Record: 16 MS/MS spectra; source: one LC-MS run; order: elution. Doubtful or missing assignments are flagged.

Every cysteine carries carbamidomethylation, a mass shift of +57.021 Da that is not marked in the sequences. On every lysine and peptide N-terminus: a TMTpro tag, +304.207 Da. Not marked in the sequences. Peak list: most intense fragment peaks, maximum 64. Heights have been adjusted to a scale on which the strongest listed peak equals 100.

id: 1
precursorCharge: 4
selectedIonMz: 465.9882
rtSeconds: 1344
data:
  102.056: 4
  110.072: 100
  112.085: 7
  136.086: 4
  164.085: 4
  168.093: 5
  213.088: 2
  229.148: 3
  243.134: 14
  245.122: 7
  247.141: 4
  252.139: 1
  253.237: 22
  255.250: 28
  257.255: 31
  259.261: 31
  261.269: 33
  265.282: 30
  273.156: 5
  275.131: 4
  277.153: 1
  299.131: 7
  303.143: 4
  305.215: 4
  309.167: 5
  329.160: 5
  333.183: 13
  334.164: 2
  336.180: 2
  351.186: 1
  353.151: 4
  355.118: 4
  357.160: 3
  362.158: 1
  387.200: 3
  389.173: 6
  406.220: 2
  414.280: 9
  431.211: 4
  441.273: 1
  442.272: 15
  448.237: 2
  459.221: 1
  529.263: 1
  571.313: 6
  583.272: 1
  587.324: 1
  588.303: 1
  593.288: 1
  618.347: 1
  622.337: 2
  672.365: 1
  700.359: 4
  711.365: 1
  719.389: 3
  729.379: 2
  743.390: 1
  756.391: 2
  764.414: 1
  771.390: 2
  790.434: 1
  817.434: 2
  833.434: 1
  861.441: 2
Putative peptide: no peptide assigned

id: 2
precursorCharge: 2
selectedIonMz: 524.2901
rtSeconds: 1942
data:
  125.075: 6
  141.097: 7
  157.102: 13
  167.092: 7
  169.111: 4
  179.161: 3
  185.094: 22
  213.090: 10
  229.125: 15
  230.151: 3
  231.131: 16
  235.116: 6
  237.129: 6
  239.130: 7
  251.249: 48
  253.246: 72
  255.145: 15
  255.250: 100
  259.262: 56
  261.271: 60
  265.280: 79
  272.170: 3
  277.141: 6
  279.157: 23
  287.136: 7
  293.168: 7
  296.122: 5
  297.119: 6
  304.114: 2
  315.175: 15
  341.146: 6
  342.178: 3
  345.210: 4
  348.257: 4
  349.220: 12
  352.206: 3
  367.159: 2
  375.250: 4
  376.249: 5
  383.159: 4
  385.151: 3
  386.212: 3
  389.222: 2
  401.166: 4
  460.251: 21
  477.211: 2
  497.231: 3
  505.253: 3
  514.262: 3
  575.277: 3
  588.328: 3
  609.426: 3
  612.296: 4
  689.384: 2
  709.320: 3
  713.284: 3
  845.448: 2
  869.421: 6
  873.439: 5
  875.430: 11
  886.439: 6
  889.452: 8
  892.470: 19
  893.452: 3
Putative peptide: APDTSPR (likely)
Peak assignments:
- y(2)+, 272.170
- y(4)+, 460.251
- y(5)+, 575.277
- b(1)+, 376.249
- b(3)+, 588.328
- b(4)+, 689.384
- y(2)-NH3+, 255.145
- y(3)-NH3+, 342.178
- a(1)+, 348.257

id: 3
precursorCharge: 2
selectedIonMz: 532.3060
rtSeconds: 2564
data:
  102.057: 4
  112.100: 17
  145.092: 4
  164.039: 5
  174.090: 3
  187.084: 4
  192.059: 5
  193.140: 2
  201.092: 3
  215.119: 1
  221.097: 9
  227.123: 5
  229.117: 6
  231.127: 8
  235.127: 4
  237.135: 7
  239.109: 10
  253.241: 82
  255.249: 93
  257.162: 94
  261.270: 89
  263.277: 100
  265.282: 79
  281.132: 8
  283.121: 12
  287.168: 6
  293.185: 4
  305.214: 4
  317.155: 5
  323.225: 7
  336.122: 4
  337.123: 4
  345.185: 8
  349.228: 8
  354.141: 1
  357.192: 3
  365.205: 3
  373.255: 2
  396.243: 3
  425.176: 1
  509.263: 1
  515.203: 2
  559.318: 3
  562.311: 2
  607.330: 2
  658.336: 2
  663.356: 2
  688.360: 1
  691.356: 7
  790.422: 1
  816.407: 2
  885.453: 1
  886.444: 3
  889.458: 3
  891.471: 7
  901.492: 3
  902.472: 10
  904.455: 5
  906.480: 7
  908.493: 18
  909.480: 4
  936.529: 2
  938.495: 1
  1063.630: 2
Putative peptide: AEGEVVR (likely)
Peak assignments:
- y(3)+, 373.255
- y(5)+, 559.318
- y(6)+, 688.360
- b(3)+, 562.311
- b(4)+, 691.356
- b(5)+, 790.422
- y(2)-NH3+, 257.162
- whole tag, 305.214

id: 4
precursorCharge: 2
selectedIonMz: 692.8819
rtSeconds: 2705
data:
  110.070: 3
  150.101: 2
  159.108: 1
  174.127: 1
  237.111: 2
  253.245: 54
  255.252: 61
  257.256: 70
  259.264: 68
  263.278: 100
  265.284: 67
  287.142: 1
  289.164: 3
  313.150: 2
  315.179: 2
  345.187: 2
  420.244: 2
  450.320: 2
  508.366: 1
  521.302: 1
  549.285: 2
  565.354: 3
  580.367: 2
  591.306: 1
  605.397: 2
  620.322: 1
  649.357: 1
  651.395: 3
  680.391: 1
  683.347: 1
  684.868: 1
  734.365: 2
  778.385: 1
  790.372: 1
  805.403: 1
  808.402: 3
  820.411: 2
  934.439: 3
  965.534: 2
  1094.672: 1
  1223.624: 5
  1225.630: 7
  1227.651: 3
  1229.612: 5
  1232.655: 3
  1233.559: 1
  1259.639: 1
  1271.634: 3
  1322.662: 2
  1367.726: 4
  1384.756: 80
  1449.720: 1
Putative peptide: DEANAEK (likely)
Peak assignments:
- y(2)+, 580.367
- y(3)+, 651.395
- y(6)+, 965.534
- b(1)+, 420.244
- b(2)+, 549.285
- b(3)+, 620.322
- b(4)+, 734.365
- b(5)+, 805.403
- b(6)+, 934.439
- parent+, 1384.756

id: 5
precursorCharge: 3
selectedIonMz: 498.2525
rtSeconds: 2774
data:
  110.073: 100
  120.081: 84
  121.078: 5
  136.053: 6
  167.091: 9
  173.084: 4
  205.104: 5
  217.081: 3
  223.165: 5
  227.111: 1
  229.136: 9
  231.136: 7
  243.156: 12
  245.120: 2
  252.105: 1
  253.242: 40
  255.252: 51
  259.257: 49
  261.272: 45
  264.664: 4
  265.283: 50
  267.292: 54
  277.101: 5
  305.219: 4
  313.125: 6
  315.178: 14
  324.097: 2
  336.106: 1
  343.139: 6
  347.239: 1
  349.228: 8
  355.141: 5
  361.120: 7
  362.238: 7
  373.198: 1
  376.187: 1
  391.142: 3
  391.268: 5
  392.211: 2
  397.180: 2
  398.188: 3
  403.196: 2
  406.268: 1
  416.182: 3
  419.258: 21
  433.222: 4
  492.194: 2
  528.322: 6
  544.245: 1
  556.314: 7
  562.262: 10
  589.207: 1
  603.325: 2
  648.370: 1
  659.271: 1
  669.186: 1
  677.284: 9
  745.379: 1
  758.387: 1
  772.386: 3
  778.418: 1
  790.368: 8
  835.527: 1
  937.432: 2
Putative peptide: GGHFIDENGSR (likely)
Peak assignments:
- y(4)+, 433.222
- y(5)+, 562.262
- y(6)+, 677.284
- y(7)+, 790.368
- y(8)+, 937.432
- b(1)+, 362.238
- b(2)+, 419.258
- b(3)+, 556.314
- y(2)-NH3+, 245.120
- y(4)-NH3+, 416.182
- y(5)-H2O+, 544.245
- y(6)-H2O+, 659.271
- a(2)+, 391.268
- a(3)+, 528.322
- int. FID, 376.187
- imm. H, 110.073
- imm. F, 120.081

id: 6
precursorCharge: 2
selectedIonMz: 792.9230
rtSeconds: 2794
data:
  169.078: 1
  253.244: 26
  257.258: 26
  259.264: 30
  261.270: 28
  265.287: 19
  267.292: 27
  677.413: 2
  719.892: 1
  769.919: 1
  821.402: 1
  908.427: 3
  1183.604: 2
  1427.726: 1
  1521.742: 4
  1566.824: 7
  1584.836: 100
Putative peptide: NGDTESPKE (likely)
Peak assignments:
- y(3)+, 677.413
- b(5)+, 821.402
- b(6)+, 908.427
- parent+, 1584.836

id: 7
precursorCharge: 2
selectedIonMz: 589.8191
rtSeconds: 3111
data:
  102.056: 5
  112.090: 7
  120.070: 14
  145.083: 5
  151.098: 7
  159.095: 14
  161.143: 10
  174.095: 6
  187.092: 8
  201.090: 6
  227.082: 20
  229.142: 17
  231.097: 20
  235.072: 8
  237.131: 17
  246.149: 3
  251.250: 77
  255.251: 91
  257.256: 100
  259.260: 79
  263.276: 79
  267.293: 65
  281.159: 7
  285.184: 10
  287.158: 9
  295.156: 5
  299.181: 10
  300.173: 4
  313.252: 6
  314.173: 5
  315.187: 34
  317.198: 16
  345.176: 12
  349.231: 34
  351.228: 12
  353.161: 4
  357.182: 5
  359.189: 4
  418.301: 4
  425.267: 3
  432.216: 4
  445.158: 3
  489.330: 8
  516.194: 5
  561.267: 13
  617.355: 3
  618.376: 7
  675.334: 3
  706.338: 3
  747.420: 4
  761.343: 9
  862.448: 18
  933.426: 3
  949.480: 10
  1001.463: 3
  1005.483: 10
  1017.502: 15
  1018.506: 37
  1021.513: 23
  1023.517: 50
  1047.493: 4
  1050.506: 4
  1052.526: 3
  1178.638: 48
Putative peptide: LAEEDAAR (toss-up)
Peak assignments:
- y(3)+, 317.198
- y(4)+, 432.216
- y(5)+, 561.267
- y(7)+, 761.343
- b(1)+, 418.301
- b(2)+, 489.330
- b(3)+, 618.376
- b(4)+, 747.420
- b(5)+, 862.448
- y(3)-H2O+, 299.181
- parent+, 1178.638
- imm. E, 102.056

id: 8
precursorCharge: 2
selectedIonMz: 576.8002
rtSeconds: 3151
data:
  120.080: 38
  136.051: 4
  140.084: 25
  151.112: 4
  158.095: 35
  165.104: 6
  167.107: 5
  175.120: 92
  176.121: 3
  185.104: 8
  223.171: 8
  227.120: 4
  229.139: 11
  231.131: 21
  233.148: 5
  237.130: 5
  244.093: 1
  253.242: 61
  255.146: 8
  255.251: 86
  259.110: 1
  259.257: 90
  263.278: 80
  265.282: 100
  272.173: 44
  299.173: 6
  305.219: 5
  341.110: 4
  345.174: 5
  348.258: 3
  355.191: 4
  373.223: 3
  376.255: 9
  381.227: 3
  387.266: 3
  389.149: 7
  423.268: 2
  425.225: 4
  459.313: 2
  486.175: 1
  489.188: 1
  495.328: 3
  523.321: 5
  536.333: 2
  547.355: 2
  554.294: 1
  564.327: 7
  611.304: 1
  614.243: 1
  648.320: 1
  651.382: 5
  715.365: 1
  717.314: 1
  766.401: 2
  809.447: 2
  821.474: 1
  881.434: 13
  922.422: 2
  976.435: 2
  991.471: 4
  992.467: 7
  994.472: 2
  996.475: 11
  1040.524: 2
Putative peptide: AFQDDPR (near certain)
Backbone bonds with an ion: 6 of 6
Peptide ends: one end was not made by the enzyme
Peak assignments:
- y(1)+, 175.120
- y(2)+, 272.173
- b(1)+, 376.255
- b(2)+, 523.321
- b(3)+, 651.382
- b(4)+, 766.401
- b(5)+, 881.434
- y(1)-NH3+, 158.095
- y(2)-NH3+, 255.146
- a(1)+, 348.258
- a(2)+, 495.328
- imm. F, 120.080
- y(1)+ M+1, 176.121

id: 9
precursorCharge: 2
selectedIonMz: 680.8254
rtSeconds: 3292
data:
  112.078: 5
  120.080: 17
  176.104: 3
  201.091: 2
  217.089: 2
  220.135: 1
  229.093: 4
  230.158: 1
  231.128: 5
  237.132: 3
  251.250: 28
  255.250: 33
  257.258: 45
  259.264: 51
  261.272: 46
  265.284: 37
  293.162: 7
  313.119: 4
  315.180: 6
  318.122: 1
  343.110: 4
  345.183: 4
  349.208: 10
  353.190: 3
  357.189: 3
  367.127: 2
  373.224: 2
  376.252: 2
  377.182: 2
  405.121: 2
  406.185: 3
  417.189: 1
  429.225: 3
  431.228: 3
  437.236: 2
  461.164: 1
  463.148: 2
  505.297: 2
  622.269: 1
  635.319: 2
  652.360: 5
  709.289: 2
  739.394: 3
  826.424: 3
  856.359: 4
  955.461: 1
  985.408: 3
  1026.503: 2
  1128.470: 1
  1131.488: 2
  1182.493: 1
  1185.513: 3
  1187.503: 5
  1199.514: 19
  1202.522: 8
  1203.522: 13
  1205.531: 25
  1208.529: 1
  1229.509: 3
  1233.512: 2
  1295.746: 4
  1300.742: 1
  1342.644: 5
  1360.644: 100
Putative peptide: AEFSSEACR (very likely)
Backbone bonds with an ion: 7 of 8
Peptide ends: one end was not made by the enzyme
Peak assignments:
- y(3)+, 406.185
- y(5)+, 622.269
- y(6)+, 709.289
- y(7)+, 856.359
- y(8)+, 985.408
- b(1)+, 376.252
- b(2)+, 505.297
- b(3)+, 652.360
- b(4)+, 739.394
- b(5)+, 826.424
- b(6)+, 955.461
- b(7)+, 1026.503
- y(2)-NH3+, 318.122
- parent+, 1360.644
- imm. F, 120.080

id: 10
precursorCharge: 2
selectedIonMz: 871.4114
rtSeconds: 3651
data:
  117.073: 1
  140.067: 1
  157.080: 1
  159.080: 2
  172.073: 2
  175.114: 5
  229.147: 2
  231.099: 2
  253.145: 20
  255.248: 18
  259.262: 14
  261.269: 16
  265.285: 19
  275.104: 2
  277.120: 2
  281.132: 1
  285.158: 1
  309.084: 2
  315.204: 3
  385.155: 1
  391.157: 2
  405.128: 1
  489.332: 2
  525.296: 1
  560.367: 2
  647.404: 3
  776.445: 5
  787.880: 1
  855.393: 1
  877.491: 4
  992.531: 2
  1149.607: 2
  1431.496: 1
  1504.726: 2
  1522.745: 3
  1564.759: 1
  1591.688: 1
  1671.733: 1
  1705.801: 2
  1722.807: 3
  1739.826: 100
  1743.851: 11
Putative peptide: ALASETNGTDSNGSN (very likely)
Backbone bonds with an ion: 8 of 14
Peptide ends: one end was not made by the enzyme
Peak assignments:
- y(4)+, 391.157
- b(2)+, 489.332
- b(3)+, 560.367
- b(4)+, 647.404
- b(5)+, 776.445
- b(6)+, 877.491
- b(9)+, 1149.607
- b(13)+, 1522.745
- b(13)-H2O+, 1504.726

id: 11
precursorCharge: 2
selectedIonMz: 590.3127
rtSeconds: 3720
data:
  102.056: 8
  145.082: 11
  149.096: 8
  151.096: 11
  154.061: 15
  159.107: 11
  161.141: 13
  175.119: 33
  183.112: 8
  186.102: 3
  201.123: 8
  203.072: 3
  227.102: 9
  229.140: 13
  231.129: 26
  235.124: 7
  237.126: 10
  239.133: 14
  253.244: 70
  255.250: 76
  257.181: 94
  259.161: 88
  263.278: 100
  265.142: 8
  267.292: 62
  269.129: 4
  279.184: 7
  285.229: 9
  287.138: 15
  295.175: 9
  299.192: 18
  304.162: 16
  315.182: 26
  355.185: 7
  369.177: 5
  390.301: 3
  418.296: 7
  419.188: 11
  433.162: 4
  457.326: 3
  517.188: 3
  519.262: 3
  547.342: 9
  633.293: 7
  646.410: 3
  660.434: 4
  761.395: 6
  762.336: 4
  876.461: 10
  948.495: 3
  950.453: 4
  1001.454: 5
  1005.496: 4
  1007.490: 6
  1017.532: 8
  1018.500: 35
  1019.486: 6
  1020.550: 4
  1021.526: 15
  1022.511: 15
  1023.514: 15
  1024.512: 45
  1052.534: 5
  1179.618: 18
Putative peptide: IEVDDER (likely)
Peak assignments:
- y(1)+, 175.119
- y(2)+, 304.162
- y(3)+, 419.188
- y(5)+, 633.293
- y(6)+, 762.336
- b(1)+, 418.296
- b(2)+, 547.342
- b(3)+, 646.410
- b(5)+, 876.461
- b(6)+, 1005.496
- y(2)-NH3+, 287.138
- y(4)-NH3+, 517.188
- a(1)+, 390.301
- parent+, 1179.618
- imm. E, 102.056

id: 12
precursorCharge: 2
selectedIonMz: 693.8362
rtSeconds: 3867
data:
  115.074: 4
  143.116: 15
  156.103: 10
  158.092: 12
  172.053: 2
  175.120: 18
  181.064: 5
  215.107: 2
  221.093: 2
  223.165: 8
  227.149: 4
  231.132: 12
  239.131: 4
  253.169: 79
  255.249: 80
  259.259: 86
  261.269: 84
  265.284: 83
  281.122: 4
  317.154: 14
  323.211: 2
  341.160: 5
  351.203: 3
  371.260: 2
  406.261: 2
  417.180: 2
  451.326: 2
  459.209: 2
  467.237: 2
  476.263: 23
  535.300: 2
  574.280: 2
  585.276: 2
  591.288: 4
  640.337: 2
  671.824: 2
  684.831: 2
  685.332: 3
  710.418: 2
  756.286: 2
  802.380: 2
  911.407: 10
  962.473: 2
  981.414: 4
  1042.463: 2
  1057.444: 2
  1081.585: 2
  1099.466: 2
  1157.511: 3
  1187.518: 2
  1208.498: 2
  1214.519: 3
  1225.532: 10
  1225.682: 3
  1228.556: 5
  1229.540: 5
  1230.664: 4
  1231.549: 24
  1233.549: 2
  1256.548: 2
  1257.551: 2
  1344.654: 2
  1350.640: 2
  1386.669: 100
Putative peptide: TECTDMGLR (very likely)
Backbone bonds with an ion: 7 of 8
Peptide ends: one end was not made by the enzyme
Peak assignments:
- y(1)+, 175.120
- y(4)+, 476.263
- y(5)+, 591.288
- y(8)+, 981.414
- b(1)+, 406.261
- b(2)+, 535.300
- b(5)+, 911.407
- b(6)+, 1042.463
- b(7)+, 1099.466
- y(1)-NH3+, 158.092
- parent-H2O++, 684.831
- parent-NH3++, 685.332
- parent+, 1386.669

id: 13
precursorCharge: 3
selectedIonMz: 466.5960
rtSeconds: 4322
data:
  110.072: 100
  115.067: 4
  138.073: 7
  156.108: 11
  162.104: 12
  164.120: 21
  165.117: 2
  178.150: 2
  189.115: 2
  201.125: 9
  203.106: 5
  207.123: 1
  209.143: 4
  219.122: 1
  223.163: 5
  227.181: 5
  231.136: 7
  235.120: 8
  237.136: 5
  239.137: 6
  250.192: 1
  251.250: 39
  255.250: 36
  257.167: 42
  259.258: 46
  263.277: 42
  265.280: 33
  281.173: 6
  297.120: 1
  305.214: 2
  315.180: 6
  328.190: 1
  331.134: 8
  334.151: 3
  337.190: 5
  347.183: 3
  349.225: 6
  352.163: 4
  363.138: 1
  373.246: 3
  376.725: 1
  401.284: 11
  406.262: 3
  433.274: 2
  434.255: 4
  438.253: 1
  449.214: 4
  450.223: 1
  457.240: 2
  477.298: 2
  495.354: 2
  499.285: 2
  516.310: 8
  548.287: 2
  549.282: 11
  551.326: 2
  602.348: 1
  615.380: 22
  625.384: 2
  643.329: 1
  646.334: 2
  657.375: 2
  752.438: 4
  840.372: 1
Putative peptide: EDPHVDIIR (likely)
Peak assignments:
- y(3)+, 401.284
- y(4)+, 516.310
- y(5)+, 615.380
- y(6)+, 752.438
- y(6)++, 376.725
- b(1)+, 434.255
- b(2)+, 549.282
- b(3)+, 646.334
- y(4)-NH3+, 499.285
- a(1)+, 406.262
- int. HVD, 352.163
- int. DPHV, 449.214
- imm. H, 110.072
- whole tag, 305.214

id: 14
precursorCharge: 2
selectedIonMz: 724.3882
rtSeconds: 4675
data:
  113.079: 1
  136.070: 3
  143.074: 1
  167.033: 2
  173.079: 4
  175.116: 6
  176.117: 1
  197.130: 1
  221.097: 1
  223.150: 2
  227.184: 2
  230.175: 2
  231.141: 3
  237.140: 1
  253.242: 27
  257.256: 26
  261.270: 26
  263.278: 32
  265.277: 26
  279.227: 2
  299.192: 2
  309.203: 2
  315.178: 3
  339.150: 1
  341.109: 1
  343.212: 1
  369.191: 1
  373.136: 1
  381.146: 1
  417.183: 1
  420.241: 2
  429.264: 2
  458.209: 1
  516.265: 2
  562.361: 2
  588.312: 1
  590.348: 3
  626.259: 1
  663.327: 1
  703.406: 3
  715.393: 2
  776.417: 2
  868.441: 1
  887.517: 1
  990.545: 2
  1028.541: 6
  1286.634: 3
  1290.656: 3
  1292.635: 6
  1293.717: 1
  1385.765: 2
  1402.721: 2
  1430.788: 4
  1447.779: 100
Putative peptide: DGILTEGEGPR (toss-up)
Peak assignments:
- y(1)+, 175.116
- y(10)+, 1028.541
- b(1)+, 420.241
- b(3)+, 590.348
- b(7)+, 990.545
- parent-H2O++, 715.393
- parent+, 1447.779
- y(1)+ M+1, 176.117

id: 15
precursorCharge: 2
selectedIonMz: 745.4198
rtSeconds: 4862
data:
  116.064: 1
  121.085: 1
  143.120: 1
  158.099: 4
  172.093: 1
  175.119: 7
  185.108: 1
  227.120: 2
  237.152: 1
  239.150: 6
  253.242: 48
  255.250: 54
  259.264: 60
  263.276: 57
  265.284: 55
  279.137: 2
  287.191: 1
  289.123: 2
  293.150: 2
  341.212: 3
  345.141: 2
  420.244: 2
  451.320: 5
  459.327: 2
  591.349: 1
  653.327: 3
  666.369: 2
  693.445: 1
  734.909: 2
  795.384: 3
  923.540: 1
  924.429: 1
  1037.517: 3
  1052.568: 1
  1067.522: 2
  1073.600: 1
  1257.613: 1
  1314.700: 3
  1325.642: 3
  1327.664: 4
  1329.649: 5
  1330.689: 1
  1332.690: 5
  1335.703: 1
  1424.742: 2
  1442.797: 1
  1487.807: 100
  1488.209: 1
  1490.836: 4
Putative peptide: METEEIK with an M+2 precursor (likely)
Peak assignments:
- y(1)+, 451.320
- y(3)+, 693.445
- y(5)+, 923.540
- y(6)+, 1052.568
- b(4)+, 795.384
- b(5)+, 924.429
- b(6)+, 1037.517

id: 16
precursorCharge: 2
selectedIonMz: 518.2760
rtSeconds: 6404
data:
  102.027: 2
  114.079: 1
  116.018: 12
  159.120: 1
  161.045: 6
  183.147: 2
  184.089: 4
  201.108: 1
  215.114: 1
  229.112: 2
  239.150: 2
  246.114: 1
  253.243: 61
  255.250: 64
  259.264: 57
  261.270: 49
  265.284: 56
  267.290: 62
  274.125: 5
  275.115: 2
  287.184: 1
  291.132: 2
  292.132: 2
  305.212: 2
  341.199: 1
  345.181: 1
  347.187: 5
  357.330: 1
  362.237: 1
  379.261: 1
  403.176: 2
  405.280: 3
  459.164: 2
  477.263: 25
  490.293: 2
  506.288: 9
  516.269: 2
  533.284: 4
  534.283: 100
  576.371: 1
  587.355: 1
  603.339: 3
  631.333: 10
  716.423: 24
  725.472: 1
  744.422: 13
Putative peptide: GDGPICL (very likely)
Backbone bonds with an ion: 5 of 6
Peptide ends: one end was not made by the enzyme
Peak assignments:
- y(2)+, 292.132
- b(1)+, 362.237
- b(2)+, 477.263
- b(3)+, 534.283
- b(4)+, 631.333
- b(5)+, 744.422
- b(3)-H2O+, 516.269
- a(3)+, 506.288
- a(4)+, 603.339
- a(5)+, 716.423
- whole tag, 305.212

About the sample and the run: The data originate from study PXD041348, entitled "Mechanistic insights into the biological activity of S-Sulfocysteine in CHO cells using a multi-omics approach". Sample species: Cricetulus griseus. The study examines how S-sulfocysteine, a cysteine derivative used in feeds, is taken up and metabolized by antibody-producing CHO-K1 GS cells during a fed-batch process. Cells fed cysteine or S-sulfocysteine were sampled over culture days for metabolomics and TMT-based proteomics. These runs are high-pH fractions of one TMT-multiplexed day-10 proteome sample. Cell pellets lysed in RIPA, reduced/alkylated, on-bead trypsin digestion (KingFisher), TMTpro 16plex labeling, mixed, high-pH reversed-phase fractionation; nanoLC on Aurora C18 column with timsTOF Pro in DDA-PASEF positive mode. Conditions of this sample: run type: fraction series; strain: CHO-K1 GS; material: cells; extract: tryptic peptides, high pH reversed-phase fraction; fraction: fraction 1. Cleavage enzyme: trypsin. Measurements were performed with timsTOF Pro as the instrument.